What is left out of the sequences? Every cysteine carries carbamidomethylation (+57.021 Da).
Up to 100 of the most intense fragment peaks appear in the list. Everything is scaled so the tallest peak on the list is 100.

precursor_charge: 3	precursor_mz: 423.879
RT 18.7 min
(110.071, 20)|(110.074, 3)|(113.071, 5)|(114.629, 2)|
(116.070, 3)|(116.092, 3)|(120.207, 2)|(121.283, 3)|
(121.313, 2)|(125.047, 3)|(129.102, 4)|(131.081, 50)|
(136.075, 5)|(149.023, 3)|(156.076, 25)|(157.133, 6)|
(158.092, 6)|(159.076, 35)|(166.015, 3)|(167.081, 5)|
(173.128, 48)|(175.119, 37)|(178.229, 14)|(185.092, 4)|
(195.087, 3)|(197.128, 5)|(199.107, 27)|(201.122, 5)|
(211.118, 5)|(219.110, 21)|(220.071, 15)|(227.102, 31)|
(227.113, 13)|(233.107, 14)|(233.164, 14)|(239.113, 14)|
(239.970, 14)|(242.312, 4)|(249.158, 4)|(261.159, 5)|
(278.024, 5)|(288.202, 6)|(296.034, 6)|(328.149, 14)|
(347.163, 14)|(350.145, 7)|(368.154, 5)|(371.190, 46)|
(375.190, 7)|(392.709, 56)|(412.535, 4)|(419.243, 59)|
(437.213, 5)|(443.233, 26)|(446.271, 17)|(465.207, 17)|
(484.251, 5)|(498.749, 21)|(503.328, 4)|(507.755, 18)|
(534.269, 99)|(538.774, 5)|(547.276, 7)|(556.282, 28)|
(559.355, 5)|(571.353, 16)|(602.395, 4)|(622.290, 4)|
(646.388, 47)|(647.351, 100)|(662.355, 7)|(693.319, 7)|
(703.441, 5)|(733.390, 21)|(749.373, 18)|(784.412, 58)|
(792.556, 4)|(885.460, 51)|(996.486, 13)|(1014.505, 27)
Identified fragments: 175.119: y1 +R; 288.202: y2 +L; 419.243: y3 +M; 534.269: y4 +D; 647.351: y5 +L; 784.412: y6 +H; 392.709: y6(2+); 885.460: y7 +T; 443.233: y7(2+); 1014.505: y8 +E; 507.755: y8(2+); 556.282: y9(2+) +P; 371.190: y9(3+); 159.076: b2 +AS; 158.092: y1-NH3; 996.486: y8-H2O; 498.749: y8-H2O(2+); 547.276: y9-H2O(2+); 131.081: a2; 167.081: int. SP-H2O; 185.092: int. SP; 199.107: int. PE-CO; 211.118: int. TH-CO; 227.102: int. PE; 239.113: int. TH; 328.149: int. PET; 350.145: int. ETH-H2O; 368.154: int. ETH; 465.207: int. PETH; 693.319: int. PETHLD; 110.071: Imm-H
Top hit: ASPETHLDMLR
Conf.: very strong, 99%
Modifications: none
Formula: C53H88N16O18S
Bonds covered: 9 of 10
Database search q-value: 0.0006
Organism: Homo sapiens
Neutral mass: 1268.615 Da

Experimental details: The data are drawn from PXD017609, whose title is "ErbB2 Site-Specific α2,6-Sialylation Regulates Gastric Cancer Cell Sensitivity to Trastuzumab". Sample origin: Homo sapiens. Sample details: material: ErbB2 immunoprecipitate, gel band. Cleaved with trypsin. Which instrument and fragmentation? Orbitrap Fusion and HCD.